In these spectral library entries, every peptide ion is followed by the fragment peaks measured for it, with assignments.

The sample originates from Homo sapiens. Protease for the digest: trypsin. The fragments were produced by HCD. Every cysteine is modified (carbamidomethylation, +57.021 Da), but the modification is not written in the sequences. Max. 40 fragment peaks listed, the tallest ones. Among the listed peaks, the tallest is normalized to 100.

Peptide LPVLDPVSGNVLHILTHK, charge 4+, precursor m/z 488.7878
110.071 [13] <imm(H)>
129.102 [5] <y1-H2O>
147.113 [5] <y1>
169.133 [12] <int PV-CO>
185.164 [8]
197.127 [10] <int PV>
259.102 [17] <int SGN>
284.170 [6] <y2>
310.212 [25] <b3>
318.191 [5]
330.175 [9]
358.170 [14] <int VSGN>
379.234 [5]
385.217 [13] <y3>
407.225 [15]
425.239 [24] <int PVLD>
431.266 [4] <y7^2+>
443.221 [12]
462.150 [5]
464.955 [43]
477.240 [29]
480.802 [5] <y8^2+>
492.315 [11]
498.303 [10] <y4>
520.312 [26] <b5-H2O>
521.309 [5]
537.821 [5] <y9^2+>
538.322 [73] <b5>
566.337 [17] <y10^2+>
576.308 [11]
600.844 [18] <y11-H2O^2+>
609.849 [100] <y11^2+>
611.379 [11] <y5>
635.378 [33] <b6>
659.383 [5] <y12^2+>
730.434 [5] <y6-H2O>
748.445 [30] <y6>
777.422 [13]
861.526 [21] <y7>
917.523 [5]
Posterior probability: 0.99